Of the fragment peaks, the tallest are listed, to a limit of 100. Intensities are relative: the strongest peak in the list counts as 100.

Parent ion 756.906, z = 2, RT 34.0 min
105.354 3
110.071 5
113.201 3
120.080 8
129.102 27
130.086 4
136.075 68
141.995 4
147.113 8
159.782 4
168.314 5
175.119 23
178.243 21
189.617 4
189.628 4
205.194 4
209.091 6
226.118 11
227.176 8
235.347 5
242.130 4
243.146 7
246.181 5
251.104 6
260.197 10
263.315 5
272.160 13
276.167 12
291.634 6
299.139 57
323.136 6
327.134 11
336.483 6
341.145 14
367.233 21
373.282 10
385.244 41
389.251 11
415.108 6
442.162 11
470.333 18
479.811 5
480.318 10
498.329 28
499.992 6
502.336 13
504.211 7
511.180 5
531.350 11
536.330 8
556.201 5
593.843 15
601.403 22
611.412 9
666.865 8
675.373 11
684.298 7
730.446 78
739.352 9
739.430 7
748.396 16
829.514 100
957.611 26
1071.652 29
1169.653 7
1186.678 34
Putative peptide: YYDNKVEVLITR, probability 0.99
Modified residues: none
Backbone bonds with an ion: 11 of 11
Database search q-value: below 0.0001
Precursor neutral mass: 1511.797 Da
Fragment assignments: 175.119 [y(1)]; 276.167 [y(2)]; 389.251 [y(3)]; 502.336 [y(4)]; 601.403 [y(5)]; 730.446 [y(6)]; 829.514 [y(7)]; 957.611 [y(8)]; 1071.652 [y(9)]; 536.330 [y(9)++]; 1186.678 [y(10)]; 593.843 [y(10)++]; 675.373 [y(11)++]; 327.134 [b(2)]; 442.162 [b(3)]; 556.201 [b(4)]; 684.298 [b(5)]; 1169.653 [y(10)-NH3]; 666.865 [y(11)-NH3++]; 299.139 [a(2)]; 748.396 [parent-NH3++]; 227.176 [internal-LI]; 243.146 [internal-NK]; 136.075 [immonium Y]

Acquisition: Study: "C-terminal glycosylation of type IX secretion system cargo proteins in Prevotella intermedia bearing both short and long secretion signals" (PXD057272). Derived from Prevotella intermedia ATCC 25611 = DSM 20706. Recorded for this sample: strain: ATCC 25611; medium: brain-heart infusion and tryptic soy broth with hemin, vitamin K and cysteine; time: 24 h growth. The peptides result from digestion with trypsin. Which instrument? Orbitrap Fusion Lumos.